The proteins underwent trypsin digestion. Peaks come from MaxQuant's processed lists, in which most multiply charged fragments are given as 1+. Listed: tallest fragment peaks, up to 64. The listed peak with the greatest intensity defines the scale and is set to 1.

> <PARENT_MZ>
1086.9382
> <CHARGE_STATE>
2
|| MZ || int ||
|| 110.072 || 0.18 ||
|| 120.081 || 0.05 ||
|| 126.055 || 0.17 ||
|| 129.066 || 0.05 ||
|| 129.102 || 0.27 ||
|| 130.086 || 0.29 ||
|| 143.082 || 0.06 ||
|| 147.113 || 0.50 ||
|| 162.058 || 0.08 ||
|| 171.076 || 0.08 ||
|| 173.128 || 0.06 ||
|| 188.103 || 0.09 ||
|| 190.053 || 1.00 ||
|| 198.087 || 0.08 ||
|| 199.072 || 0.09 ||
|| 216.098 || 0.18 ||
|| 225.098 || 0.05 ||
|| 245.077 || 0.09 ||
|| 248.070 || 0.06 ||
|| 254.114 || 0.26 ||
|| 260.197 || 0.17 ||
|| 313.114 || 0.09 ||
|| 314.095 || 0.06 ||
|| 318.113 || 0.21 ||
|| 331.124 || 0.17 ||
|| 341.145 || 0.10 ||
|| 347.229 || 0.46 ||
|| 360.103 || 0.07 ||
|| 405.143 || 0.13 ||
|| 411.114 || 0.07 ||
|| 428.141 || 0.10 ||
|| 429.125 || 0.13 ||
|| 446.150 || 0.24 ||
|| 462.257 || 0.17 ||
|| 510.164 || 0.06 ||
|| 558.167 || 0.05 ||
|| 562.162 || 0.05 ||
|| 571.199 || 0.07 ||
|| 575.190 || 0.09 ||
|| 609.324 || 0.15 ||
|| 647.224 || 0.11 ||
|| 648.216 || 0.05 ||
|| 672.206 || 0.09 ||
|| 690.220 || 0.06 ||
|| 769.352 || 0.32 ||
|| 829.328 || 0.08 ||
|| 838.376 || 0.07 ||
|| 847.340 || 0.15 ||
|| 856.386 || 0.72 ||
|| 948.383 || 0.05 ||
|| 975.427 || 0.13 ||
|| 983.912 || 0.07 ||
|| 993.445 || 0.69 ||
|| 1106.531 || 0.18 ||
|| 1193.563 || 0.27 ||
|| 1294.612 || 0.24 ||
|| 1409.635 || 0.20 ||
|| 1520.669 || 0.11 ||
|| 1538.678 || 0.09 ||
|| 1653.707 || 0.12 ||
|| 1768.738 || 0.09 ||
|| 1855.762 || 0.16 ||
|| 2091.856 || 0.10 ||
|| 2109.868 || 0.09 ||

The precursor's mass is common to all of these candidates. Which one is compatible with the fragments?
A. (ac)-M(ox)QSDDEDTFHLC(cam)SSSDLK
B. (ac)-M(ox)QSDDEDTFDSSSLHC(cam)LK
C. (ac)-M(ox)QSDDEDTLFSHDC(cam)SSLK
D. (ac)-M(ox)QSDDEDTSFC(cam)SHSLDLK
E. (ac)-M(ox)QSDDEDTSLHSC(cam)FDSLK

Candidate E, (ac)-M(ox)QSDDEDTSLHSC(cam)FDSLK. Number of matched b and y ions: 13 for A, 12 for B, 13 for C, 13 for D and 19 for E.

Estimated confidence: 99%
Peak identities: b1 = 190.05, y7 = 856.39, y8 = 993.45, y1 = 147.11, y3 = 347.23, y6 = 769.35, y1-NH3 = 130.09, y10 = 1193.56, y1-H2O = 129.10, b2-CH4SO = 254.11, y11 = 1294.61, internal QSDD = 446.15, b2 = 318.11, y12 = 1409.64, y9 = 1106.53, internal QS = 216.10, imm. H = 110.07, y2 = 260.20, y4 = 462.26, internal QSD = 331.12, y16 = 1855.76, y5 = 609.32, b3 = 405.14, y8-H2O = 975.43, y14 = 1653.71, y13-H2O = 1520.67, b3-CH4SO = 341.15, internal QSD-H2O = 313.11, internal QS-CO = 188.10, internal DE = 245.08, y13 = 1538.68, y15 = 1768.74, internal QS-H2O = 198.09, a1 = 162.06, b5-CH4SO = 571.20, y7-H2O = 838.38, internal DDE = 360.10, internal SC(cam) = 248.07, internal SC(cam)FD = 510.16, internal HS = 225.10, imm. F = 120.08